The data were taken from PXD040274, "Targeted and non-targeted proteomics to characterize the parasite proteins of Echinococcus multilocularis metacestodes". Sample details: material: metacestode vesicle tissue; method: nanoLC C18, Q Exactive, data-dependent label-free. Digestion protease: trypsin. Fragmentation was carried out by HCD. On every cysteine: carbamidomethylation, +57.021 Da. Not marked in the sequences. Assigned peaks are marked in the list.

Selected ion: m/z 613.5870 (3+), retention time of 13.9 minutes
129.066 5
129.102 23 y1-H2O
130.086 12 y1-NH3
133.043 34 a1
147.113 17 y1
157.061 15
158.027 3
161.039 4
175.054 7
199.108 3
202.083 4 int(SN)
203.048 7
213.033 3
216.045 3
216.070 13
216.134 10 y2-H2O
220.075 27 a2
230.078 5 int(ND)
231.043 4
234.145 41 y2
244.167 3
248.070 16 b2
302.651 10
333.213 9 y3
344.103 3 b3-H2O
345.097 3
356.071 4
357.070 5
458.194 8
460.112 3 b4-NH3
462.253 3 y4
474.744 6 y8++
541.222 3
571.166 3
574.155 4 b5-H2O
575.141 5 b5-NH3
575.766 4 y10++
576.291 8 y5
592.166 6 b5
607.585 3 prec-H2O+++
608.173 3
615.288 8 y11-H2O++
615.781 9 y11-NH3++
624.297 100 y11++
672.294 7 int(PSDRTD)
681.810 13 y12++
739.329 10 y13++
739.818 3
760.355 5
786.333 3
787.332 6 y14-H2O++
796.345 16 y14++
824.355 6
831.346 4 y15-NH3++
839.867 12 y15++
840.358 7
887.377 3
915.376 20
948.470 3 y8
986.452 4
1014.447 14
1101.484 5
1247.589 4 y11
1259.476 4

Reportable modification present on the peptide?
No, none.

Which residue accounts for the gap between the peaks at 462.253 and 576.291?
With a residue mass of 114.043, asparagine (N) matches the gap of 114.038.

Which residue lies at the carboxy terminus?
Lysine, K.

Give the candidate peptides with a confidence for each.
1) CSNDDPSDRTDNEVSK (99%)

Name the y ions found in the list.
y1, y2, y3, y4, y5, y8, y10, y11, y12, y13, y14 and y15.